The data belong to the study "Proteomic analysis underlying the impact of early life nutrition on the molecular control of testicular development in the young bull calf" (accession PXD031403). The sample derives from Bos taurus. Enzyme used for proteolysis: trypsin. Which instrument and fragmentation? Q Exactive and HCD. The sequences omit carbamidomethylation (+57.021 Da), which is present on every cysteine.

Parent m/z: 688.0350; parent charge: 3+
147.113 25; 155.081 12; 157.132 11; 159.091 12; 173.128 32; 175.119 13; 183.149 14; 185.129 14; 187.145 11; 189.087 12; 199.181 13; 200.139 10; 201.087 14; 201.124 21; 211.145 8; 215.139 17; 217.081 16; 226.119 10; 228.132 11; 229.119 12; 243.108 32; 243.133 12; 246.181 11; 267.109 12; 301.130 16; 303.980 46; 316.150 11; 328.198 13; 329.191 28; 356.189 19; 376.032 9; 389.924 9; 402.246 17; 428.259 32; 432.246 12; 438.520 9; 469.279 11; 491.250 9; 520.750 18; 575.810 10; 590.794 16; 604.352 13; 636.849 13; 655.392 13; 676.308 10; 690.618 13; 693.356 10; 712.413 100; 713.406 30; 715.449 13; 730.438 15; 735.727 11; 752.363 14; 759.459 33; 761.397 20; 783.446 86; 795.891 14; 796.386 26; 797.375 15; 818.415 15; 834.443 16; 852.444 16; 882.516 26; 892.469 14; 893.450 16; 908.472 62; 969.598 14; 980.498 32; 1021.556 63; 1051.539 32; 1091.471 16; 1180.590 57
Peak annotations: 175.119 y1, 329.191 y3, 428.259 y4, 655.392 y6, 328.198 y6^2, 712.413 y7, 783.446 y8, 882.516 y9, 217.081 b2, 316.150 b3, 796.386 b7, 980.498 b9, 1051.539 b10, 1180.590 b11, 590.794 b11^2, 752.363 b15-18^2, 189.087 a2, 228.132 internal VAG, 243.108 internal AGN
Leading candidate: DTVITHELAAEVAGNLVGPR
Probability correct: 99%
Molecular formula: C89H148N26O30 | Bonds covered: 12 of 19 | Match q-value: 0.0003 | Precursor neutral mass: 2061.083 Da